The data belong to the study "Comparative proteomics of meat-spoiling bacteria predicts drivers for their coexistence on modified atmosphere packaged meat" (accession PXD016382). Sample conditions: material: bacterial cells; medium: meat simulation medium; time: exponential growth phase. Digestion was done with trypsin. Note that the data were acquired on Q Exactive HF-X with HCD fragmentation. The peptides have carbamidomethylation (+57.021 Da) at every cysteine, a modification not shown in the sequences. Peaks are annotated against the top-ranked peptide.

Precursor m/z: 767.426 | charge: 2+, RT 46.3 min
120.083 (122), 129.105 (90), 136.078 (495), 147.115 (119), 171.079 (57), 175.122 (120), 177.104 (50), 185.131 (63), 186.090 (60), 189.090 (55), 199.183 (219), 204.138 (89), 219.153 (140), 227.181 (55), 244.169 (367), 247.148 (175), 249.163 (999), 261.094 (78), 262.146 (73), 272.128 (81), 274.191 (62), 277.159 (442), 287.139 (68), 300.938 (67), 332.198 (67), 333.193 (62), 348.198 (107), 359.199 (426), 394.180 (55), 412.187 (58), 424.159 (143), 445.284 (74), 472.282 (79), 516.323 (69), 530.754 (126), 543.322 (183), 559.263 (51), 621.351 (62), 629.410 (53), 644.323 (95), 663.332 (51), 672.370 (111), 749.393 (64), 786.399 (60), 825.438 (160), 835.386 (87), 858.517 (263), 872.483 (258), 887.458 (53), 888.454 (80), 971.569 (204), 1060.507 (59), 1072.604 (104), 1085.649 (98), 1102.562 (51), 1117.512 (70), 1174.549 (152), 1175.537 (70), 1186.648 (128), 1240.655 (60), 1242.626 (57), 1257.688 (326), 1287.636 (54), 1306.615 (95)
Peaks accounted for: y1 +K 147.12; y2 +D 262.15; y3 +P 359.20; y4 +L 472.28; y5 +A 543.32; y6 +E 672.37; y8 +TV 872.48; y10 +TV 1072.60; y11 +N 1186.65; y12 +A 1257.69; b2 +YI 277.16; b3 +A 348.20; y1-H2O 129.11; y12-NH3 1240.66; a2 249.16; IA internal 185.13; AN internal 186.09; ANT internal 287.14; imm Y 136.08
Call: YIANTVTVEALPDK
Reliability: 99%
Theoretical neutral mass: 1532.8086 Da | Explained intensity: 49% | Bond coverage: 10 of 13 | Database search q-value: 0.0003 | Organism: Brochothrix thermosphacta | Neutral mass: 1532.837 Da | Order not shown by the fragments: Y1-I2, T5-V6, T7-V8
Probably mixed in: STTSANLGTALALQGK, 2+, precursor 766.93. Ions: b2 189.09; y2 204.14; y3 332.20; y4 445.28; y5 516.32; y6 629.41; y9 858.52; y11 1085.65